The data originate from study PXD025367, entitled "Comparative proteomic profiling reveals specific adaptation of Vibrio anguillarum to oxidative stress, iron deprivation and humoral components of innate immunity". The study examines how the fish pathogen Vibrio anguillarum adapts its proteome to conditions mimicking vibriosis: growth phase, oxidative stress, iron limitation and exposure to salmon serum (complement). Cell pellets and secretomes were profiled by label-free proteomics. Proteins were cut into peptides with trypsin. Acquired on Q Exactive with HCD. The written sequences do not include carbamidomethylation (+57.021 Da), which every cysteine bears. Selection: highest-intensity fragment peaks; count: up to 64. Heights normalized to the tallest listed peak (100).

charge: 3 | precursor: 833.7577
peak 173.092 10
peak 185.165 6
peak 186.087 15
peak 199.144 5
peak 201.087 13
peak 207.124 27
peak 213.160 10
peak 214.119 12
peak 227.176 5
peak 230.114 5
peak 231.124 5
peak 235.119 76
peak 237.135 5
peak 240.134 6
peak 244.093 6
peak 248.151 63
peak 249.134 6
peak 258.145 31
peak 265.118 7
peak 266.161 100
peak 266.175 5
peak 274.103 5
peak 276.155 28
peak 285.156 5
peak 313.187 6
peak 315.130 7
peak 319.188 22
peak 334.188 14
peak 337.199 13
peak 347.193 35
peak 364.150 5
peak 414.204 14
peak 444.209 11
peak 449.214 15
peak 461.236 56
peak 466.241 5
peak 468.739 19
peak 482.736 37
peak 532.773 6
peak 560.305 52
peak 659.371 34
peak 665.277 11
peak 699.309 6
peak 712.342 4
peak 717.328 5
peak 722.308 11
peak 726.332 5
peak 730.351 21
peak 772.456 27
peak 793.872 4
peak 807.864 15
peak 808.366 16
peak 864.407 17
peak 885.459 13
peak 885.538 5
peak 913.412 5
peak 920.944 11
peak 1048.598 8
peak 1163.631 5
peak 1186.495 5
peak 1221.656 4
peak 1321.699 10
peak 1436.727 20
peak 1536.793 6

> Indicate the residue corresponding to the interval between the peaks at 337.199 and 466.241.
For a gap of 129.042, the match is glutamate (E), with residue mass 129.043.

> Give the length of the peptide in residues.
It contains 22 residues.

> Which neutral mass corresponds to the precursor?
A neutral mass of 2498.251 Da follows from (m/z − 1.00728) × 3.

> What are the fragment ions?
173.09: internal AE-CO | 185.17: internal IV-CO | 186.09: internal NA | 199.14: internal VV | 201.09: internal AE | 207.12: internal PH-CO | 213.16: internal IV | 214.12: internal VN | 227.18: internal II | 231.12: y4++ | 235.12: internal PH | 237.14: internal HV | 248.15: b2-H2O | 249.13: b2-NH3 | 258.15: y2-H2O | 265.12: internal YT | 266.16: b2 | 274.10: internal DTG | 276.16: y2 | 285.16: internal VNA | 313.19: internal VVN | 315.13: internal NAE | 319.19: b3-H2O | 334.19: internal PHV | 337.20: b3 | 347.19: y3 | 364.15: internal AEY | 414.20: b7++ | 444.21: y4-NH3 | 449.21: b4-NH3 | 461.24: y4 | 466.24: b4 | 482.74: b8++ | 560.31: y5 | 659.37: y6 | 712.34: b6-H2O | 717.33: b13-H2O++ | 726.33: b13++ | 730.35: b6 | 772.46: y7 | 807.86: b14++ | 808.37: b14++ isotope | 864.41: b15++ | 885.46: y16++ | 885.54: y8 | 920.94: b16++ | 1048.60: y9 | 1163.63: y10 | 1321.70: y12 | 1436.73: y13

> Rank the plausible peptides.
HKAEYTPHVDTGDYIIVVNAEK
Confidence: confident, 99%
Not ruled out: none

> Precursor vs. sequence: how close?
Error +2.8 ppm vs. calculated m/z 833.7553.

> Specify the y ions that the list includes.
y2, y3, y4, y5, y6, y7, y8, y9, y10, y12, y13 and y16.

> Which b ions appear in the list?
b2, b3, b4, b6, b7, b8, b13, b14, b15 and b16.

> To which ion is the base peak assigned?
The peak at m/z 266.161 is assigned to b2, which represents the first 2 residues (HK), charge 1+.